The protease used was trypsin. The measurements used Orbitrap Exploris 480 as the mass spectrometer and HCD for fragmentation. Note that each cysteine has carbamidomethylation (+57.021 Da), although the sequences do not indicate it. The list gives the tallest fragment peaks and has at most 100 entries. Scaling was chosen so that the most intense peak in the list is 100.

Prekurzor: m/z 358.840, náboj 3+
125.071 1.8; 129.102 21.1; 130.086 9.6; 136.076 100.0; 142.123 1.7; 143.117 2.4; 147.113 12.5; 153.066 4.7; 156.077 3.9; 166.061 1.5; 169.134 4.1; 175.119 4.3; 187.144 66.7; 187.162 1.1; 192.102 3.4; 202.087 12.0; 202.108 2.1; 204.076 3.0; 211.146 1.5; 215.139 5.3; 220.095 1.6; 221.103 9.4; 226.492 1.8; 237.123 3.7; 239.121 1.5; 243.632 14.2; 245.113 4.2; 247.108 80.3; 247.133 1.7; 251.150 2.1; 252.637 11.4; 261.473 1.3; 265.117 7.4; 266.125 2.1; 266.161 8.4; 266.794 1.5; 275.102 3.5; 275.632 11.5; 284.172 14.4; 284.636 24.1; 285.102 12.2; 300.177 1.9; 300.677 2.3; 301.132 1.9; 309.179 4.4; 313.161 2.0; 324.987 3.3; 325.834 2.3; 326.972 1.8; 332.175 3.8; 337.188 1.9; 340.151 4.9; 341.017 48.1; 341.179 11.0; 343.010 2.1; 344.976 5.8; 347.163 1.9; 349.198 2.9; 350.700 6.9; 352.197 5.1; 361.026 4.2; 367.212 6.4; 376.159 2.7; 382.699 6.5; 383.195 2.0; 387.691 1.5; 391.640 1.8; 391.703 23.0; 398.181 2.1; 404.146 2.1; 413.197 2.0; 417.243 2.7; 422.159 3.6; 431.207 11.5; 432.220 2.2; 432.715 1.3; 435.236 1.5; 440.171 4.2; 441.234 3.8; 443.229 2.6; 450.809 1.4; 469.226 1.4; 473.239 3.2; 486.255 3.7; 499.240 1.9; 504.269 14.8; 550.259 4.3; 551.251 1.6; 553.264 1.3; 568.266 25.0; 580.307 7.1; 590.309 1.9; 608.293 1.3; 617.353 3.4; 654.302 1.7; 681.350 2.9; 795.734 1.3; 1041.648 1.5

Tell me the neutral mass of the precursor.
Take the m/z, subtract 1.00728, multiply what remains by 3, and you get 1073.498 Da.

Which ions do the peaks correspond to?
136.076 immonium Y
568.266 y4
284.636 y4++
391.703 y6++
129.102 y1-H2O
504.269 y4-CH4SO
284.172 y2
147.113 y1
431.207 y3
252.637 y4-CH4SO++
341.179 y5++
130.086 y1-NH3
266.161 y2-H2O
265.117 a2
382.699 y6-H2O++
367.212 y3-CH4SO
352.197 int. TIH
309.179 y5-CH4SO++
550.259 y4-H2O
441.234 y7-CH4SO++
422.159 int. HM(+15.99)H
275.102 b2-H2O
617.353 y5-CH4SO
473.239 y7++
681.350 y5
413.197 y3-H2O
261.473 y6+++

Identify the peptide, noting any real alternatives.
EYTIHM(+15.99)HK, 0.99